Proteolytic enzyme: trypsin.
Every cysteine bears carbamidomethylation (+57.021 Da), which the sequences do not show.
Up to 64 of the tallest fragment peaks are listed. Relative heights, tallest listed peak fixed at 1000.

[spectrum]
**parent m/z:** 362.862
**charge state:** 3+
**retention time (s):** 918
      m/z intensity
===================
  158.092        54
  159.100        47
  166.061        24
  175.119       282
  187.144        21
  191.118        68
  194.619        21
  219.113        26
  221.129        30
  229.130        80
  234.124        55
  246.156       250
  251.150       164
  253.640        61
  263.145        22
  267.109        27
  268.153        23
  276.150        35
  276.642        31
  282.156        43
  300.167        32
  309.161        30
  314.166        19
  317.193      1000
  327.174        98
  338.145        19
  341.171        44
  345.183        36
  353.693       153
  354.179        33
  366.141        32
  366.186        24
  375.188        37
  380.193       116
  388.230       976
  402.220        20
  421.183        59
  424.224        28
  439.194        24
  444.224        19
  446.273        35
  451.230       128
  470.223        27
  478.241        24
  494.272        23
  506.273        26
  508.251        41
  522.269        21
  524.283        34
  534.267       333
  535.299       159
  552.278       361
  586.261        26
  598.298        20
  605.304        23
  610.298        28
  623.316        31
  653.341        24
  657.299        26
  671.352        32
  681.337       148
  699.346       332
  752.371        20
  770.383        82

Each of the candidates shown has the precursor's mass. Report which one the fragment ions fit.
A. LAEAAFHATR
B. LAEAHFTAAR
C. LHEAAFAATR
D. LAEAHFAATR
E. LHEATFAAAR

Answer: E (LHEATFAAAR).

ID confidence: 99%
Explained peaks: y1-NH3 = 158.09, y3^2+ = 159.10, y1 = 175.12, internal-FA-CO = 191.12, y4^2+ = 194.62, internal-FA = 219.11, y2-NH3 = 229.13, y2 = 246.16, b2 = 251.15, internal-HE = 267.11, y5^2+ = 268.15, b5^2+ = 276.64, y3-NH3 = 300.17, y3 = 317.19, internal-HEA = 338.15, b6-H2O^2+ = 341.17, b3 = 380.19, y4 = 388.23, internal-HEAT = 439.19, b4 = 451.23, y9-H2O^2+ = 478.24, a5 = 524.28, b5-H2O = 534.27, y5 = 535.30, b5 = 552.28, a6 = 671.35, b6-H2O = 681.34, b6 = 699.35, b7-H2O = 752.37, b7 = 770.38